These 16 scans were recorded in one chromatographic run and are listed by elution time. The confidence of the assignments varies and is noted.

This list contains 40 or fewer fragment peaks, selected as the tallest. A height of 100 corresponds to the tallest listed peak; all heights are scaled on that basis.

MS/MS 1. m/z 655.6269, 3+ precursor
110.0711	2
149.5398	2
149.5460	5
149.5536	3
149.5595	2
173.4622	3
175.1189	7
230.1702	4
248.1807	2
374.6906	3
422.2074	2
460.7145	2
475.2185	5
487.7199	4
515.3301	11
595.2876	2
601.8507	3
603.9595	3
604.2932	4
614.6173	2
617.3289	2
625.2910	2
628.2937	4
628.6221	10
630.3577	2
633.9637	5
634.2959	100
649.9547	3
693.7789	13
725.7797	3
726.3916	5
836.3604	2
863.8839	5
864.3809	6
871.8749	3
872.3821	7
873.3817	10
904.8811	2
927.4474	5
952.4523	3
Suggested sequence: [TMT6plex]-NLC[Carbamidomethyl]HM[Oxidation]DC[Carbamidomethyl]HDLLNR, carrying a sodium ion in place of a proton (+21.982 Da) at an undetermined site
How sure: possible
Interpreted peaks:
110.07 imm(H)
175.12 y1
230.17 tag ion
515.33 y4
617.33 b3
630.36 y5
634.30 precursor-CH4SO^3+
649.95 precursor-NH3^3+
725.78 b9^2+
927.45 y7

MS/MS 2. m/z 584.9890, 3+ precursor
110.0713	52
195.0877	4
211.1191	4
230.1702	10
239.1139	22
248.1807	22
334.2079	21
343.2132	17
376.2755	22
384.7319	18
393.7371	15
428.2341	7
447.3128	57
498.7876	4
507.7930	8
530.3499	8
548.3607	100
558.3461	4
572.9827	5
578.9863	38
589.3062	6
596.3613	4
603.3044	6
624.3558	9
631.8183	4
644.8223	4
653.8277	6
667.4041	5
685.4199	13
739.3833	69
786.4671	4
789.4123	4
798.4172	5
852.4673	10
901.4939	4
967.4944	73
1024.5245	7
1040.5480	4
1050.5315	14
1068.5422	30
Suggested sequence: [TMT6plex]-Q[Ammonia-loss]SPVDIDTHTAK[TMT6plex]
How sure: likely
Interpreted peaks:
110.07 imm(H)
211.12 internal TH-CO
230.17 tag ion
239.11 internal TH
334.21 y4-H2O^2+
343.21 y4^2+
376.28 y1
384.73 y5-H2O^2+
393.74 y5^2+
428.23 b2
447.31 y2
498.79 y7-H2O^2+
507.79 y7^2+
530.35 y3-H2O
548.36 y3
578.99 precursor-H2O^3+
596.36 a4
603.30 b9^2+
624.36 b4
644.82 b10-H2O^2+
653.83 b10^2+
667.40 y4-H2O
685.42 y4
739.38 b5
786.47 y5
852.47 b6
901.49 y6
967.49 b7
1040.55 a8
1050.53 b8-H2O
1068.54 b8

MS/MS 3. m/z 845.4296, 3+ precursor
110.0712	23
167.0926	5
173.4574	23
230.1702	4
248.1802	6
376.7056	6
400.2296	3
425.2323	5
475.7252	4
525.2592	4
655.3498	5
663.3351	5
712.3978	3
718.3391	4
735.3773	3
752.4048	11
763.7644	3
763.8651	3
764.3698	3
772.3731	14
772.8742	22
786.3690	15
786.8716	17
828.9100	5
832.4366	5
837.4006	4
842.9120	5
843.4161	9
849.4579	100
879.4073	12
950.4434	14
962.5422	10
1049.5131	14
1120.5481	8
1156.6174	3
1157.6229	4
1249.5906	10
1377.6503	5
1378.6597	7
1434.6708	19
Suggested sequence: [TMT6plex]-SC[Carbamidomethyl]SVTDAVAEQGHLPPPSAPAGR with an M+1 precursor
How sure: confident
Mods: a TMT 6/10/11-plex tag on the N-terminus and carbamidomethylation on C2
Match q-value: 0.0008
Organism: Homo sapiens
Interpreted peaks:
110.07 imm(H)
230.17 tag ion
376.71 y8^2+
400.23 y4
425.23 y9^2+
655.35 y7
663.34 b4
735.38 y8-NH3
752.40 y8
786.37 b13^2+
786.87 b13^2+ iso1
832.44 y9-NH3
842.91 b14^2+
843.42 b14^2+ iso1
849.46 y9
879.41 b6
950.44 b7
962.54 y10
1049.51 b8
1120.55 b9
1156.62 y12
1157.62 y12 iso1
1249.59 b10
1377.65 b11
1378.66 b11 iso1
1434.67 b12

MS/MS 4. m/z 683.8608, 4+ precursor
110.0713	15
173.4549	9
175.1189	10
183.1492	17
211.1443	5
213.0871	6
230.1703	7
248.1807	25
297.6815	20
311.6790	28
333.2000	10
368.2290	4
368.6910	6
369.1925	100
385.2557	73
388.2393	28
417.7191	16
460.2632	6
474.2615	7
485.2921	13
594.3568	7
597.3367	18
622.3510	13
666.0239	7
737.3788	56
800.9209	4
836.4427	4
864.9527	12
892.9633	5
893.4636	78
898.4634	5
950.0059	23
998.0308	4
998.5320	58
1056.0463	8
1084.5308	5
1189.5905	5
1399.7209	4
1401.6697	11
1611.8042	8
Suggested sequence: [TMT6plex]-TGPHDPLGGASSLGEATEPDPLRAR with an M+2 precursor
How sure: probable
Mods: a TMT 6/10/11-plex tag on the N-terminus
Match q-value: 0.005
Organism: Homo sapiens
Interpreted peaks:
110.07 imm(H)
175.12 y1
230.17 tag ion
311.68 b4^2+
369.19 b5^2+
388.24 b2
417.72 b6^2+
474.26 b7^2+
485.29 b3
594.36 a4
622.35 b4
737.38 b5

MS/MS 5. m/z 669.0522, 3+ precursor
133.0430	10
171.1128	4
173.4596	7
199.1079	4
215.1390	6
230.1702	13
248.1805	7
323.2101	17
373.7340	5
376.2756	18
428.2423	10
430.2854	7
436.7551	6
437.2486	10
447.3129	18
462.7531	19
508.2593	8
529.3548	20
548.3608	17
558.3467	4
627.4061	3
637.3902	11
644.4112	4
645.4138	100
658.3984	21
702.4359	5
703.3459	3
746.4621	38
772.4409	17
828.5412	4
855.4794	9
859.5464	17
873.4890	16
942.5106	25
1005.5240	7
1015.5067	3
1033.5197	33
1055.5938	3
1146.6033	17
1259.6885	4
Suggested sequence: [TMT6plex]-SIVENTC[Carbamidomethyl]IITPTAK[TMT6plex]
How sure: confident
Mods: a TMT 6/10/11-plex tag on the N-terminus, carbamidomethylation on C7 and a TMT 6/10/11-plex tag on K14
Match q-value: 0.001
Organism: Homo sapiens
Interpreted peaks:
133.04 imm(C(cam))
171.11 internal TP-CO
199.11 internal TP
215.14 internal IT
230.17 tag ion
323.21 y4^2+
373.73 y5^2+
376.28 y1
430.29 b2
447.31 y2
529.35 b3
548.36 y3
627.41 y4-H2O
645.41 y4
658.40 b4
746.46 y5
772.44 b5
855.48 b6-H2O
859.55 y6
873.49 b6
1005.52 a7
1015.51 b7-H2O
1033.52 b7
1146.60 b8
1259.69 b9

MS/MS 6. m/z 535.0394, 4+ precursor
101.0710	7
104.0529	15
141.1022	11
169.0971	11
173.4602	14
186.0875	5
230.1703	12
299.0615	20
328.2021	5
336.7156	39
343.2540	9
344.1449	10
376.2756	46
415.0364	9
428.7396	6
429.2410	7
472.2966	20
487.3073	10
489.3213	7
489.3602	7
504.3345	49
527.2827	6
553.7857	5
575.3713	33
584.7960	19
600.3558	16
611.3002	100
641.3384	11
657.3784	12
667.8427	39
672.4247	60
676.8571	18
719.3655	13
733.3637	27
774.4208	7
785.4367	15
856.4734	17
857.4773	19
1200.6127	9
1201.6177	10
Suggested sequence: [TMT6plex]-LEQGQAIDDLMPAQK[TMT6plex] plus a sodium ion in place of a proton (+21.982 Da), site not determined
How sure: probable
Organism: Homo sapiens
Interpreted peaks:
101.07 imm(Q)
104.05 imm(M)
141.10 internal PA-CO
169.10 internal PA
186.09 internal QG
230.17 tag ion
328.20 y4-NH3^2+
336.72 y4^2+
343.25 b1
376.28 y1
472.30 b2
487.31 y2-NH3
504.33 y2
575.37 y3
584.80 y8^2+
600.36 b3
641.34 y9^2+
657.38 b4
672.42 y4
676.86 y10^2+
785.44 b5
856.47 b6

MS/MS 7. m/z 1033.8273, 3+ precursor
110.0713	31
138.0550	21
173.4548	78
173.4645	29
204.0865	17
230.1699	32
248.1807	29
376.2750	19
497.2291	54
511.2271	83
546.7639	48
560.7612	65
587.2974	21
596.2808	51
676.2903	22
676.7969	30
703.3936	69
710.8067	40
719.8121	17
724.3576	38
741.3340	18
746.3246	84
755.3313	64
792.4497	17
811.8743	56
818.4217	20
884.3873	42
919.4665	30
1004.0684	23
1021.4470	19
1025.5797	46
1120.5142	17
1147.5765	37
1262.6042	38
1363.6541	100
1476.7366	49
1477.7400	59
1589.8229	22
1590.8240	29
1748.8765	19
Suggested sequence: [TMT6plex]-ENNHC[Carbamidomethyl]HVAC[Carbamidomethyl]SALITDDLTDAIIC[Carbamidomethyl]AR with an M+1 precursor
How sure: confident
Mods: a TMT 6/10/11-plex tag on the N-terminus, carbamidomethylation on C5, carbamidomethylation on C9 and carbamidomethylation on C23
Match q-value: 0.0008
Organism: Homo sapiens
Interpreted peaks:
110.07 imm(H)
230.17 tag ion
511.23 b6^2+
560.76 b7^2+
587.30 b3
596.28 b8^2+
676.29 b9^2+
676.80 b9^2+ iso1
703.39 y6
710.81 b10-H2O^2+
719.81 b10^2+
724.36 b4
746.32 b11-H2O^2+
755.33 b11^2+
811.87 b12^2+
818.42 y7
884.39 b5
919.47 y8
1021.45 b6
1120.51 b7
1147.58 y10
1262.60 y11
1363.65 y12
1476.74 y13
1477.74 y13 iso1
1589.82 y14
1590.82 y14 iso1

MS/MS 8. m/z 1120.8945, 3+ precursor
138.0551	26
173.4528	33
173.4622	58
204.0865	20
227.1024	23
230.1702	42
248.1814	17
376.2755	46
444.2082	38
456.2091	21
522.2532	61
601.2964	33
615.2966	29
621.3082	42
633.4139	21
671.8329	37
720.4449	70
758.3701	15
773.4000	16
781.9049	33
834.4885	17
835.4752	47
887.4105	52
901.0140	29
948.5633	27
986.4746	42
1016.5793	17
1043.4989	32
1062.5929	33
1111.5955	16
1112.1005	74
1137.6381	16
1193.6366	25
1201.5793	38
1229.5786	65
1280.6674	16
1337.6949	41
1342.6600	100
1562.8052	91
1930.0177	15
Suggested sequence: [TMT6plex]-FEDHEVGWLPETQPQGSMNLDSGSLK[TMT6plex] with an M+1 precursor
How sure: confident
Mods: a TMT 6/10/11-plex tag on the N-terminus and a TMT 6/10/11-plex tag on K26
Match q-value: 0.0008
Organism: Homo sapiens
Interpreted peaks:
227.10 internal PE
230.17 tag ion
376.28 y1
444.21 b5^2+
456.21 internal PETQ
522.25 b7^2+
615.30 b8^2+
621.31 b3
633.41 y4
671.83 b9^2+
720.44 y5
758.37 b4
773.40 y13-NH3^2+
781.90 y13^2+
835.48 y6
887.41 b5
948.56 y7
986.47 b6
1043.50 b7
1062.59 y8
1193.64 y9
1201.58 a8
1229.58 b8
1280.67 y10
1337.69 y11
1342.66 b9
1562.81 y13

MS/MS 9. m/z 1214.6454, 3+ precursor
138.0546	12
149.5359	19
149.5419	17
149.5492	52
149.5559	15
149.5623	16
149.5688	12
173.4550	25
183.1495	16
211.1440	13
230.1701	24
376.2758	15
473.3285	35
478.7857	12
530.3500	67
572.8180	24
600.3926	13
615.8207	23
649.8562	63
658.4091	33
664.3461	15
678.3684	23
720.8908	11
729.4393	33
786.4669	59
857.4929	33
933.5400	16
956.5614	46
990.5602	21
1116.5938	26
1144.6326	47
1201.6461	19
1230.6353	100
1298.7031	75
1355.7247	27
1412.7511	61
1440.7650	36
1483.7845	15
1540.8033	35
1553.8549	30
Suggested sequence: K[TMT6plex]ELEQVC[Carbamidomethyl]NPIISGLYQGAGGPGPGGFGAQGPK[TMT6plex]
How sure: confident
Mods: a TMT 6/10/11-plex tag on K1, carbamidomethylation on C7 and a TMT 6/10/11-plex tag on K32
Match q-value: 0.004
Organism: Homo sapiens
Interpreted peaks:
183.15 internal PI-CO
211.14 internal PI
230.17 tag ion
376.28 y1
473.33 y2
478.79 b6^2+
530.35 y3
572.82 y10^2+
600.39 b3
615.82 b8^2+
649.86 y12^2+
658.41 y4
664.35 b9^2+
678.37 y13^2+
720.89 b10^2+
729.44 b4
786.47 y6
857.49 b5
933.54 y7
956.56 b6
990.56 y8
1116.59 b7
1144.63 y10
1201.65 y11
1230.64 b8
1298.70 y12
1355.72 y13
1412.75 y14
1440.77 b10
1483.78 y15
1540.80 y16
1553.85 b11

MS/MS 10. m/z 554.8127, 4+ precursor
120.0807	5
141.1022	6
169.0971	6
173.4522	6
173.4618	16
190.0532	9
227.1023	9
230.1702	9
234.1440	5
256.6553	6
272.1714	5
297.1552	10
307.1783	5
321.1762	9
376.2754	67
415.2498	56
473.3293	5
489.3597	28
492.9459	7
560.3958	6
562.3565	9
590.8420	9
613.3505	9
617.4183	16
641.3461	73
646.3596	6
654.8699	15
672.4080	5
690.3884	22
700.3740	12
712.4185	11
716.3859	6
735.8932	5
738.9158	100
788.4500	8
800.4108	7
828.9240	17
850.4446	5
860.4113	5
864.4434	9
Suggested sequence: [TMT6plex]-GQPEVPAQLLDAEGAIK[TMT6plex] and a sodium ion in place of a proton (+21.982 Da), position not fixed by the fragments
How sure: probable
Organism: Homo sapiens
Interpreted peaks:
141.10 internal PA-CO
169.10 internal PA
227.10 internal PE
230.17 tag ion
297.16 internal PAQ
376.28 y1
415.25 b2
489.36 y2
560.40 y3
590.84 y9^2+
613.35 a4
617.42 y4
641.35 b4
646.36 y10-NH3^2+
654.87 y10^2+
690.39 y11^2+
738.92 y12^2+
788.45 y13^2+

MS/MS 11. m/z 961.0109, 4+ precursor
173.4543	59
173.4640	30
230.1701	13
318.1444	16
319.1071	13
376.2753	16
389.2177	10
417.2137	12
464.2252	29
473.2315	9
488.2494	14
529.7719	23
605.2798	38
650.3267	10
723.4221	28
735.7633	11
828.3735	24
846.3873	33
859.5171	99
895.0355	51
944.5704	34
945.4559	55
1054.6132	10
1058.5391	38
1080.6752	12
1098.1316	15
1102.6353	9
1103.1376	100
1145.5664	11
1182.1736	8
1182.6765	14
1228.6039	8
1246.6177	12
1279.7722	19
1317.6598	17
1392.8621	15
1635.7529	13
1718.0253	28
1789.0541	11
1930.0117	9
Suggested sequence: [TMT6plex]-MEDPGSVLSTAC[Carbamidomethyl]GTPGYVAPEVLAQK[TMT6plex]PYSK[TMT6plex] with an M+1 precursor
How sure: confident
Mods: a TMT 6/10/11-plex tag on the N-terminus, carbamidomethylation on C12, a TMT 6/10/11-plex tag on K26 and a TMT 6/10/11-plex tag on K30
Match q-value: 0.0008
Organism: Homo sapiens
Interpreted peaks:
230.17 tag ion
318.14 internal PGY
319.11 internal C[Carbamidomethyl]GT
376.28 y1
417.21 internal PGYV
488.25 internal PGYVA
605.28 b3
723.42 y4
735.76 y16^3+
828.37 b6-H2O
846.39 b6
859.52 y11^2+
895.04 y12^2+
944.57 y13^2+
945.46 b7
1054.61 y15^2+
1058.54 b8
1080.68 y5
1103.14 y16^2+
1145.57 b9
1182.17 y18^2+
1182.68 y18^2+ iso1
1228.60 b10-H2O
1246.62 b10
1279.77 y7
1317.66 b11
1392.86 y8
1635.75 b14
1718.03 y11
1789.05 y12

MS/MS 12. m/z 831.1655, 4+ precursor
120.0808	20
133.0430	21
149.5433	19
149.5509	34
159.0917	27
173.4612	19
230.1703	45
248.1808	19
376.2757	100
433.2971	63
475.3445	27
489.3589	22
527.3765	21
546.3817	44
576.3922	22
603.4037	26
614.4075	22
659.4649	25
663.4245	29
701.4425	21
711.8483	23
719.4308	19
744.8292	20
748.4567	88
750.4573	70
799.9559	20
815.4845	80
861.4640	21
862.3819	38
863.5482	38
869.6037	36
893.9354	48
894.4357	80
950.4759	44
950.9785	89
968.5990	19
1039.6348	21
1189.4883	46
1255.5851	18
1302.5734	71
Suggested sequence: [TMT6plex]-ILASSC[Carbamidomethyl]C[Carbamidomethyl]SSNILGSVNVC[Carbamidomethyl]GFEPDQVK[TMT6plex] + a sodium ion in place of a proton (+21.982 Da) (site open)
How sure: possible
Interpreted peaks:
120.08 imm(F)
133.04 imm(C(cam))
230.17 tag ion
376.28 y1
475.34 y2
527.38 b3
603.40 y3
614.41 b4
701.44 b5
815.48 y5
861.46 b6
893.94 y14^2+
894.44 y14^2+ iso1
950.48 y15^2+
950.98 y15^2+ iso1

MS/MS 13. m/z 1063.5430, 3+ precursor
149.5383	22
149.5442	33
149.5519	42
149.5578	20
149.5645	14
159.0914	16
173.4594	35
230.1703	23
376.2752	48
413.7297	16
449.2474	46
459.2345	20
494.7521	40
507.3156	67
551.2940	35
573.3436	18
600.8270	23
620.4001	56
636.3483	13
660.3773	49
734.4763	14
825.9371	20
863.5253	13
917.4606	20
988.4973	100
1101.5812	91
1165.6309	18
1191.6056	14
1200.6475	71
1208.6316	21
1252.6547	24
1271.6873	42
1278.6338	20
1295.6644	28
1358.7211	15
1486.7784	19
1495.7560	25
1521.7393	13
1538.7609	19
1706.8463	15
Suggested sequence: [TMT6plex]-LTESPC[Carbamidomethyl]ALVASQYGWSGN[Deamidated]MERIMK[TMT6plex] with an M+1 precursor
How sure: probable
Mods: a TMT 6/10/11-plex tag on the N-terminus, carbamidomethylation on C6, deamidation on N18 and a TMT 6/10/11-plex tag on K24
Organism: Homo sapiens
Interpreted peaks:
159.09 imm(W)
230.17 tag ion
376.28 y1
507.32 y2
573.34 b3
620.40 y3
660.38 b4
917.46 b6
988.50 b7
1101.58 b8
1191.61 y8-NH3
1200.65 b9
1208.63 y8
1271.69 b10
1278.63 y9-NH3
1295.66 y9
1358.72 b11
1486.78 b12
1521.74 y11-NH3
1538.76 y11

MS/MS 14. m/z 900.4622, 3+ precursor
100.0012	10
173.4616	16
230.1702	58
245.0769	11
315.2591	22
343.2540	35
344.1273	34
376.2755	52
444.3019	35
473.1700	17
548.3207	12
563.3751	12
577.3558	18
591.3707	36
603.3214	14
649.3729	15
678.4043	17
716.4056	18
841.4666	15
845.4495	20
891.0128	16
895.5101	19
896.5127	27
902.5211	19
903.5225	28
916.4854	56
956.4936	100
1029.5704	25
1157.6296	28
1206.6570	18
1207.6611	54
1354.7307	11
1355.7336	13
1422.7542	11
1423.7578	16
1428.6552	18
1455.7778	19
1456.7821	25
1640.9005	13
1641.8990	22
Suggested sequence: [TMT6plex]-TFVTYDPMDEIQIAEINSQVR with an M+1 precursor
How sure: confident
Mods: a TMT 6/10/11-plex tag on the N-terminus
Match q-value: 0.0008
Organism: Homo sapiens
Interpreted peaks:
230.17 tag ion
344.13 internal DPM
473.17 internal PMDE
577.36 b3
603.32 y5
678.40 b4
716.41 y6
841.47 b5
845.45 y7
916.49 y8
956.49 b6
1029.57 y9
1157.63 y10
1428.66 b10

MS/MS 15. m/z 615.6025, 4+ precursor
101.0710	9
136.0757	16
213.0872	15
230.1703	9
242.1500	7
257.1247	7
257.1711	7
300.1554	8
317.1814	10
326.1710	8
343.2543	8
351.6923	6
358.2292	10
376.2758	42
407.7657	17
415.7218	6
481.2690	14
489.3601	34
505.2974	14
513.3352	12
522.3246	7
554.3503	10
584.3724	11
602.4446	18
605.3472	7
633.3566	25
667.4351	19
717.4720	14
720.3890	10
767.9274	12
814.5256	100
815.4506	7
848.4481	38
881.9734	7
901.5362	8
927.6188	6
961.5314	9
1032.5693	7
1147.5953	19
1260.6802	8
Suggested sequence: [TMT6plex]-IPNIYAIGDVVAGPMLAHK[TMT6plex] and a sodium ion in place of a proton (+21.982 Da), position not fixed by the fragments
How sure: possible
Interpreted peaks:
136.08 imm(Y)
230.17 tag ion
242.15 internal AIG
257.17 y2^2+
343.25 b1
376.28 y1
513.34 y2
554.35 b3
584.37 y3
667.44 b4
815.45 y14^2+
901.54 b6

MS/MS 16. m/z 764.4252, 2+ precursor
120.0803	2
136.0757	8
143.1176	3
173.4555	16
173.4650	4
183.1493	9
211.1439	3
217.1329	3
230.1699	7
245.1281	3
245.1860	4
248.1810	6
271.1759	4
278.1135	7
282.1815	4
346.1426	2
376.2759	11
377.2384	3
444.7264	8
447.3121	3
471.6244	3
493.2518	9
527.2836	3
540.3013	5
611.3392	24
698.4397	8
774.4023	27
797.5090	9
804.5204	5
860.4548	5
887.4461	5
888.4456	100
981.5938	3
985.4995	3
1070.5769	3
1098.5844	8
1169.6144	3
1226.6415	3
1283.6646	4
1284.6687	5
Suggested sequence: [TMT6plex]-FYAYNPLAGGLL
How sure: confident
Mods: a TMT 6/10/11-plex tag on the N-terminus
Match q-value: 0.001
Interpreted peaks:
120.08 imm(F)
136.08 imm(Y)
183.15 internal PL-CO
211.14 internal PL
230.17 tag ion
245.19 y2
278.11 internal YN
282.18 internal PLA
377.24 b1
540.30 b2
611.34 b3
774.40 b4
860.45 a5
888.45 b5
985.50 b6
1098.58 b7
1169.61 b8
1226.64 b9
1283.66 b10
1284.67 b10 iso1

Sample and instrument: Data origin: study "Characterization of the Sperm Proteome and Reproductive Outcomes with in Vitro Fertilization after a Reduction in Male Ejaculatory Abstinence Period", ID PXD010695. Sample from Homo sapiens. Sample details: material: sperm from semen; clinical group: normal. Proteins were digested with trypsin. Setup: Orbitrap Fusion, HCD.